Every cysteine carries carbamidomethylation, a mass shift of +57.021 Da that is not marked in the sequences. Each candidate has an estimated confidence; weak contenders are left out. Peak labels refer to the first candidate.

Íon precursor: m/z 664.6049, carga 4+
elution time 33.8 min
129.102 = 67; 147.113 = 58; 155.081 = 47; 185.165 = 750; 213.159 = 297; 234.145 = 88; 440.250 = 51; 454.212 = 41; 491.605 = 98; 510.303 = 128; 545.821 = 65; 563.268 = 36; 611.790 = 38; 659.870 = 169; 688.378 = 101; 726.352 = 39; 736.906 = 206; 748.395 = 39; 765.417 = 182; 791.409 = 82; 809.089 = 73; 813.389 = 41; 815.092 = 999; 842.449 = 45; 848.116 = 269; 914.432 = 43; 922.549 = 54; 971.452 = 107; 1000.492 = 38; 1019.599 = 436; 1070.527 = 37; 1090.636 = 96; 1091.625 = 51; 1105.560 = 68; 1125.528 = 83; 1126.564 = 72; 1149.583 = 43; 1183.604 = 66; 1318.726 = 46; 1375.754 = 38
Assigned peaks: 147.113 (y1 +K), 234.145 (y2 +S), 922.549 (y9), 1019.599 (y10 +P), 510.303 (y10^2+), 1090.636 (y11 +A), 545.821 (y11^2+), 1318.726 (y13 +PM), 659.870 (y13^2+), 440.250 (y13^3+), 1375.754 (y14 +G), 688.378 (y14^2+), 736.906 (y15^2+ +P), 491.605 (y15^3+), 765.417 (y16^2+ +G), 748.395 (y23^3+), 791.409 (y24^3+ +E), 815.092 (y25^3+ +A), 848.116 (y26^3+ +V), 213.159 (b2 +IV), 1183.604 (b12), 129.102 (y1-18), 185.165 (a2), 155.081 (int(PG)), 454.212 (int(PGPMA))
Suggested sequence: IVAERPGTNSTGPGPMAPPRAPGPLSK - 99%
Formula: C115H191N35O35S | Matched intensity: 85% | Source protein: Transcription intermediary factor 1-beta (Trim28, Q62318) | Protein positions: 409-435 | Protein's organism: Mus musculus | Measured neutral mass: 2654.390 Da | Stretches of unproven order: R5-T11, P15-M16, P19-L25

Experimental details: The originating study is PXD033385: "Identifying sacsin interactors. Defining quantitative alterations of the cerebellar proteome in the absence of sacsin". Species in the dataset: Homo sapiens and Mus musculus. Experimental condition: strain: C57BL/6; material: cerebellum; genotype: wild type; extract: whole tissue lysate (8 M urea); method: Orbitrap Exploris 480. The protein sample was treated with trypsin for digestion. Fragmentation = HCD.